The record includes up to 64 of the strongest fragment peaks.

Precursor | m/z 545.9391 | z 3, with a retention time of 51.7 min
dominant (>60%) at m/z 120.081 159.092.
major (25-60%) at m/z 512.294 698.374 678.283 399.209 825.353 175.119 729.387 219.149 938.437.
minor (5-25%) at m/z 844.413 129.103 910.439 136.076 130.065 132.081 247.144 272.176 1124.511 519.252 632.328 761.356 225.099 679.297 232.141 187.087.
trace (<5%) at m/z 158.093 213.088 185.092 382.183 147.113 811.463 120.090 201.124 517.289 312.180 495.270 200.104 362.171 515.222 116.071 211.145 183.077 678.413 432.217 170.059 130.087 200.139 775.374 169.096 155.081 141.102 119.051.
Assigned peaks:
y1: 175.119
y2: 312.180
y3: 399.209
y4: 512.294
y5: 698.374
y6: 811.463
b6: 678.283
b7: 825.353
b8: 938.437
b9: 1124.511
y1-NH3: 158.093
y3-NH3: 382.183
y4-NH3: 495.270
a8: 910.439
internal IS: 201.124
internal SH: 225.099
imm F: 120.081
imm Y: 136.076
imm W: 159.092
Leading candidate: YGRDADFLWISHR (0.99)
Theoretical neutral mass: 1634.7954 Da; Intensity explained: 69%; Backbone bonds with an ion: 7 of 12; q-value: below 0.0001

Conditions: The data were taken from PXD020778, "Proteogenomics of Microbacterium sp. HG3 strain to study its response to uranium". The sample originates from Microbacterium sp. The sample: strain: HG3. Peptides were generated by digestion with trypsin. Instrument used: Q Exactive HF.